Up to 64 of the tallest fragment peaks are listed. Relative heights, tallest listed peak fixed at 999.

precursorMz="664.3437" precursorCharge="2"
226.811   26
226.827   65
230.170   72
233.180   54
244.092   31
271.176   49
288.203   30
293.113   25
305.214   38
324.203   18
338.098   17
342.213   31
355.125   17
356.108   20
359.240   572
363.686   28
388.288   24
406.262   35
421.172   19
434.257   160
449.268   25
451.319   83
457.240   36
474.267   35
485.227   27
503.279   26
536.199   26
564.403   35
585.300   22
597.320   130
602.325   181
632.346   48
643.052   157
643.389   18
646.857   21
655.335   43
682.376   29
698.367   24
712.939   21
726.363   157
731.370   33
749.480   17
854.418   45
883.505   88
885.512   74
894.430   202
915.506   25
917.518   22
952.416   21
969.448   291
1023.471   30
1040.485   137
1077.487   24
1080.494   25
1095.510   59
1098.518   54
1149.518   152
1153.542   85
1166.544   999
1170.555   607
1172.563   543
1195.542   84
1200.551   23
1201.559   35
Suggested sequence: [TMTpro]-EYEQDALR
Confidence: 0.99
Theoretical neutral mass: 1326.6740 Da
Backbone bonds with an ion: 6 of 7
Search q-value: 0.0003
Protein match: Serine aminopeptidase S33 domain-containing protein (Bd3128, Q6MIM6)
Protein positions: 182-189
Species: Bdellovibrio bacteriovorus
Order not shown by the fragments: L7-R8
Annotation:
  288.203 y2 +LR
  359.240 y3 +A
  474.267 y4 +D
  602.325 y5 +Q
  731.370 y6 +E
  894.430 y7 +Y
  434.257 b1 +[TMTpro]-E
  597.320 b2 +Y
  726.363 b3 +E
  854.418 b4 +Q
  969.448 b5 +D
  1040.485 b6 +A
  271.176 y2-NH3
  342.213 y3-NH3
  457.240 y4-NH3
  585.300 y5-NH3
  952.416 b5-NH3
  406.262 a1
  698.367 a3
  655.335 prec-H2O²⁺
  421.172 internal-YEQ
  536.199 internal-YEQD
  305.214 tag ion

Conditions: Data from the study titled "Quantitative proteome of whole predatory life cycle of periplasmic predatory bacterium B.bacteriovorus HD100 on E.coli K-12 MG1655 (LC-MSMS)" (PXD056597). Material from Bdellovibrio bacteriovorus HD100 was analysed. Digestion enzyme: trypsin. The experiment used Orbitrap Fusion Lumos as its mass spectrometer.